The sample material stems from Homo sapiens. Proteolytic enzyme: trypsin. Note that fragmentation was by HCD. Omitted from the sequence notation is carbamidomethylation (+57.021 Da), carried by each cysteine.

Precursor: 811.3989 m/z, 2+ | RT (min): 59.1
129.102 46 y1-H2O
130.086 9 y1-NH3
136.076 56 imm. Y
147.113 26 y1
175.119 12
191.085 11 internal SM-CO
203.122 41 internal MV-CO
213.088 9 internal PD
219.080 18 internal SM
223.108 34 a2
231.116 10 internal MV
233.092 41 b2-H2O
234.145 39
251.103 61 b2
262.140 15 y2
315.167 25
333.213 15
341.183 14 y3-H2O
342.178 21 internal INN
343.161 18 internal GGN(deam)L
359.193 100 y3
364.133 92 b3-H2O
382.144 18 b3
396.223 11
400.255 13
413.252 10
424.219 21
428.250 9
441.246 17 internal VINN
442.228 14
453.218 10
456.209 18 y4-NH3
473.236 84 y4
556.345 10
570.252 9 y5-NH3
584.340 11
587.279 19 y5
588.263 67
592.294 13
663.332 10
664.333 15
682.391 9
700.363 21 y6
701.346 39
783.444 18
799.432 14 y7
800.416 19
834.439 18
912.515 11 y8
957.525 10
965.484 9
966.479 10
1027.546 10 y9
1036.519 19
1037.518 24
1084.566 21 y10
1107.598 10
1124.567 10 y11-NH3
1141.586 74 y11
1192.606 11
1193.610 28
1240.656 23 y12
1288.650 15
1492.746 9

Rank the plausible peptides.
YSMVGGN(deam)LVINNPDK
Confidence in the match: fairly confident, 85%
Next best: YSMVGGNLVIN(deam)NPDK [doubtful, 10%]
Too few site-determining ions to place the modification firmly.